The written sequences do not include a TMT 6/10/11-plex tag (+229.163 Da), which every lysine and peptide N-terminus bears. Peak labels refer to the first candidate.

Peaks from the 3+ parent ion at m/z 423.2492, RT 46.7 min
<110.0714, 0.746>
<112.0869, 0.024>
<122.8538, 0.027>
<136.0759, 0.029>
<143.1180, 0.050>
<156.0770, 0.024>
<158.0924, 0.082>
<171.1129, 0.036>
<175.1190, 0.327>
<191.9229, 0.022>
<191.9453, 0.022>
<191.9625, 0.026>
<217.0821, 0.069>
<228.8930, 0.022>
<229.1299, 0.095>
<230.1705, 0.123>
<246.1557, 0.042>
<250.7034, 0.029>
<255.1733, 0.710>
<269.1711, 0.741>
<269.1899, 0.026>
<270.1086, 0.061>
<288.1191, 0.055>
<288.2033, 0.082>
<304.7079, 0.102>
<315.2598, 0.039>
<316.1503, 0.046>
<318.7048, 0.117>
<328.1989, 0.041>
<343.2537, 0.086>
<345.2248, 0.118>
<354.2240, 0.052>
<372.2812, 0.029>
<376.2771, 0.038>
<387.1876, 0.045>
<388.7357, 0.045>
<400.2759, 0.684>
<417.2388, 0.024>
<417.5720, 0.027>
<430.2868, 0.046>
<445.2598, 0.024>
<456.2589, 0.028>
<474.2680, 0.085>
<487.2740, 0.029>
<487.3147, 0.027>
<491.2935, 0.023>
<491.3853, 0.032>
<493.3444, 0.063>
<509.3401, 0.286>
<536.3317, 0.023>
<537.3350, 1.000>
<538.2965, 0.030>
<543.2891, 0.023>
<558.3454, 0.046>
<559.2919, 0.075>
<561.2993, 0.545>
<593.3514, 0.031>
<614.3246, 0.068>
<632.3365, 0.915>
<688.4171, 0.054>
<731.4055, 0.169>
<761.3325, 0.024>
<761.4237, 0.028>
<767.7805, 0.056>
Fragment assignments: imm H 110.0714 | imm R-NH3 112.0869 | internal-VA-CO 143.1180 | y1-NH3 158.0924 | internal-VA 171.1129 | y1 175.1190 | internal-SE 217.0821 | y2-NH3 229.1299 | whole tag 230.1705 | y2 246.1557 | b3++ 269.1711 | internal-ASE-H2O 270.1086 | internal-ASE 288.1191 | a1 315.2598 | internal-SEV 316.1503 | b4++ 318.7048 | y3-NH3 328.1989 | b1 343.2537 | y3 345.2248 | b5++ 354.2240 | a2 372.2812 | internal-VASE 387.1876 | b6-H2O++ 388.7357 | b2 400.2759 | precursor-NH3+++ 417.5720 | y4-H2O 456.2589 | y4 474.2680 | a3 509.3401 | b3 537.3350 | y5-H2O 543.2891 | y5 561.2993 | y6-H2O 614.3246 | y6 632.3365 | y7 731.4055
Rank 1: LGHVASEVAR [confident]
Formula: C52[13C]4H95N16[15N]O16
Monoisotopic mass: 1266.7247 Da
Precursor error: +0.8 ppm
Intensity explained: 79%
Bond coverage: 9 of 9
Measured neutral mass: 1266.726 Da
Residues the ladder does not order: none

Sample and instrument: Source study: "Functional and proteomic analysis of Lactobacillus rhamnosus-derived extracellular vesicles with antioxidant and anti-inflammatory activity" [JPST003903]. The material is from Lacticaseibacillus rhamnosus. Experimental condition: strain: BS-Pro-8 (KCTC 15876BP); material: bacterial vesicles (extracellular vesicles and cell-derived vesicles, pooled); method: TMT 6-plex, nano-LC C18, Orbitrap Exploris 480; tmt channels: extracellular vesicles and cell-derived vesicles. The peptides result from digestion with trypsin. Peptide fragmentation: HCD.